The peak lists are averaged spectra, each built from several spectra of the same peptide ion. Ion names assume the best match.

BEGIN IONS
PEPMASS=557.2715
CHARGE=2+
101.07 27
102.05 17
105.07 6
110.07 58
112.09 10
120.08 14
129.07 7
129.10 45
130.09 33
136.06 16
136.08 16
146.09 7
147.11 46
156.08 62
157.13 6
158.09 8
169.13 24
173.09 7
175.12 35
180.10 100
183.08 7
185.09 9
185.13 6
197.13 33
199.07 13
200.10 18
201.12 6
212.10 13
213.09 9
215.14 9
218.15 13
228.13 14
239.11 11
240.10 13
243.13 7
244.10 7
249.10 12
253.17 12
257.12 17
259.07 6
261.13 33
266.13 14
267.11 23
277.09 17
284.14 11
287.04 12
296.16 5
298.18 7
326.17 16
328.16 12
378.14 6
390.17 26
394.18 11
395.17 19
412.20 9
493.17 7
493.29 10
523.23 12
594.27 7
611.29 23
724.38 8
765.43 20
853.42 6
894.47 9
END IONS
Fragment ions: 156.08 is y_1 +H, 284.14 is y_2 +Q, 412.20 is y_3 +Q, 611.29 is y_5 +AQ, 724.38 is y_6 +I, 853.42 is y_7 +E, 261.13 is b_2 +LM(+15.99), 390.17 is b_3 +E, 266.13 is y_2-18, 267.11 is y_2-17, 394.18 is y_3-18, 395.17 is y_3-17, 523.23 is y_4-17, 594.27 is y_5-17, 197.13 is b_2-64, 326.17 is b_3-64, 894.47 is b_8-64, 328.16 is internal-AQQ, 101.07 is imm. Q, 102.05 is imm. E, 110.07 is imm. H
Peptide: LM(+15.99)EIAQQQH [almost certain]
Modified residues: oxidation on M2 | Matched intensity: 40% | Backbone bonds with an ion: 6 of 8 | Protein match: Chaperone protein DnaK (dnaK, P0A6Y8) | Location: 598-606 | Organism: Escherichia coli

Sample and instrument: Species: Escherichia coli. Frag. method: HCD.